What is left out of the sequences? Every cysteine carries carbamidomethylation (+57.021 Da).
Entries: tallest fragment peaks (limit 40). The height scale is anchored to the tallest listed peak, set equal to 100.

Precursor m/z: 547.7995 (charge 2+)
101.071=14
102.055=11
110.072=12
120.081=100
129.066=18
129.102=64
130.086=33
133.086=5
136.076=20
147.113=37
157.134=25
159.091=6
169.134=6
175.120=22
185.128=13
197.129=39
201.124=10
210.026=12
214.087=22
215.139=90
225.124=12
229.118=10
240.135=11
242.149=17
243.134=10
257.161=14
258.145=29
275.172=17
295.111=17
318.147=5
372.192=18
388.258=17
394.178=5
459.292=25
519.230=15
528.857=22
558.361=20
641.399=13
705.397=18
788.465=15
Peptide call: EIFM[+15.9949]VALQK
Certainty: 99%
Monoisotopic mass: 1093.5842 Da; Precursor mass error: +0.3 ppm; Share of listed intensity explained: 75%; Backbone bonds with an ion: 7 of 8; From protein: Proteasome activator complex subunit 4 (PSME4, Q14997); Protein positions: 600-608; Taxon: Homo sapiens; Observed mass: 1093.584 Da; Order not shown by the fragments: E1-I2
Assigned peaks: 120.08 imm. F | 215.14 a2 | 129.10 y1-H2O | 147.11 y1 | 130.09 y1-NH3 | 258.15 y2-NH3 | 157.13 internal AL-CO | 459.29 y4 | 558.36 y5 | 372.19 b3-H2O | 705.40 y6 | 275.17 y2 | 295.11 internal FM[+15.9949] | 242.15 internal LQ | 388.26 y3 | 519.23 b4-H2O | 788.47 y7-CH4SO | 101.07 imm. Q | 257.16 y2-H2O | 185.13 internal AL | 641.40 y6-CH4SO | 225.12 b2-H2O | 102.06 a1 | 243.13 b2 | 394.18 internal FM[+15.9949]V | 318.15 internal M[+15.9949]VA

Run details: Species: Homo sapiens. Conditions of this sample: material: ejaculated spermatozoa. For digestion, trypsin was used. Note that fragmentation was by HCD.